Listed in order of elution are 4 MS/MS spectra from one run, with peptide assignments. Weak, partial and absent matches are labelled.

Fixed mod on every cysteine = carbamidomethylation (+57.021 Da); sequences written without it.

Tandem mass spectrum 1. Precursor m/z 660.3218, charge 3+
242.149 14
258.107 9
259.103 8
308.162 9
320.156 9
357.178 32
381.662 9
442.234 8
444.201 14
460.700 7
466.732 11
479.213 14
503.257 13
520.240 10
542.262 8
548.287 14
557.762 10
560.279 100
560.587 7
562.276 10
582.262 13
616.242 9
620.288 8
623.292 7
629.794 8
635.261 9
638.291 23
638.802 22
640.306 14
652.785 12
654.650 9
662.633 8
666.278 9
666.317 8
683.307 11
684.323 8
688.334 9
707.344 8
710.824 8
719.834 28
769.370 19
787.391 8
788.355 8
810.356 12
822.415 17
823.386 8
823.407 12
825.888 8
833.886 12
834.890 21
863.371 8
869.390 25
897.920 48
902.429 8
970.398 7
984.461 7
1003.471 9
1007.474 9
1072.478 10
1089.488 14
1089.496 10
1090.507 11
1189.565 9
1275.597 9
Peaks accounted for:
548.287  y4
1089.496  y9
1275.597  y11 +SV
638.291  y11++
719.834  y12++ +Y
769.370  y13++ +V
833.886  y14++ +E
869.390  y15++ +A
897.920  y16++ +G
242.149  b3 +ALG
442.234  b5 +AE
984.461  y8-H2O
1072.478  y9-NH3
629.794  y11-NH3++
710.824  y12-H2O++
707.344  b14-H2O++
654.650  prec-NH3+++
258.107  int GAE
357.178  int GAEV
479.213  int EVYS
1090.507  y9 iso1
First choice: ALGAEVYSVSTDTHYTHK (prob. 0.90)
Formula: C87H131N23O30; Matched intensity: 38%; Taxon: Acetivibrio thermocellus; Order taken from the database: A1-L2, S8-V9, S10-H14, Y15-K18

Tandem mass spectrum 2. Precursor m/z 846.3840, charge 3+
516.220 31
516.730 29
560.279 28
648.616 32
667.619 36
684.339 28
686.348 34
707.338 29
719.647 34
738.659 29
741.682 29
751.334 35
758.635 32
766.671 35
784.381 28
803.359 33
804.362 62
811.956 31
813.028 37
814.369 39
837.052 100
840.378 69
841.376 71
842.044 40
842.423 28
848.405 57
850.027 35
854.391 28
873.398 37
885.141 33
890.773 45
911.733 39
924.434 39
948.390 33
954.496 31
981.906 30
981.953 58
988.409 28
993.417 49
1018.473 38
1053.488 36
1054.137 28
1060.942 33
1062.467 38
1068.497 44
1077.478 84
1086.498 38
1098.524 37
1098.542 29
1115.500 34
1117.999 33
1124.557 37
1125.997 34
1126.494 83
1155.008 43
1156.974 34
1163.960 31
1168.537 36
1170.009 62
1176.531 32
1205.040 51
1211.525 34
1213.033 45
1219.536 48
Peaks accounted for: no assignments
First choice: unidentified

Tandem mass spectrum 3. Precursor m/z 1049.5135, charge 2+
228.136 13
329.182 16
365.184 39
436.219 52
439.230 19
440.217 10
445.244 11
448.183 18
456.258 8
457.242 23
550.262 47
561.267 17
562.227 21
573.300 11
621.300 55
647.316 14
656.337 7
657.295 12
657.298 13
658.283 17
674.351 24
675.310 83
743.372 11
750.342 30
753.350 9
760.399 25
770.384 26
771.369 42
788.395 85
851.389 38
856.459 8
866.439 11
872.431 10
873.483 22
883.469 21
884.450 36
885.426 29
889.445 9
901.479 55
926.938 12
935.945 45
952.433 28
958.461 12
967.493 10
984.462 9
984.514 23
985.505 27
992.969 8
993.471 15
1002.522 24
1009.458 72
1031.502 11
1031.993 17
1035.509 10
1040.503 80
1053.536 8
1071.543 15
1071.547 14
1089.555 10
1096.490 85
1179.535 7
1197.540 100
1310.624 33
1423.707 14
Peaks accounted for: no assignments
First choice: unassigned

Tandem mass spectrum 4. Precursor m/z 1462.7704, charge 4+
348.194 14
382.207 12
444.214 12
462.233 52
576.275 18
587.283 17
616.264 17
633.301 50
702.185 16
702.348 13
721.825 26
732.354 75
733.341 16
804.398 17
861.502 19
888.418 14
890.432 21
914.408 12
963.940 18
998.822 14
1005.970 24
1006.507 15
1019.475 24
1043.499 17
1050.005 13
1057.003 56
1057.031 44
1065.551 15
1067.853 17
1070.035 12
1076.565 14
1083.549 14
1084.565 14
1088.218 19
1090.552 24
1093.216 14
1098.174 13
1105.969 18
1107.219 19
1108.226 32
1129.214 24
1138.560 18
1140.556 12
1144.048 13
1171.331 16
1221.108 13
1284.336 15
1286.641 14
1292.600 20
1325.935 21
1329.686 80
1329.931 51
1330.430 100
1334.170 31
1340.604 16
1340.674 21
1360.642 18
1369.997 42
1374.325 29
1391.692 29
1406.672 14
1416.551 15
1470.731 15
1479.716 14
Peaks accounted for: no assignments
First choice: unknown

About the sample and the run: Sample from Acetivibrio thermocellus DSM 2360. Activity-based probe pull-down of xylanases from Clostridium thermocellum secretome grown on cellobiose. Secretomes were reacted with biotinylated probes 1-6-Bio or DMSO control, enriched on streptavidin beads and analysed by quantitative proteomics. Sample details: strain: DSM 2360; material: secretome; medium: MTC medium with cellobiose. Peptides were generated by digestion with trypsin. Mass spectrometer: timsTOF HT.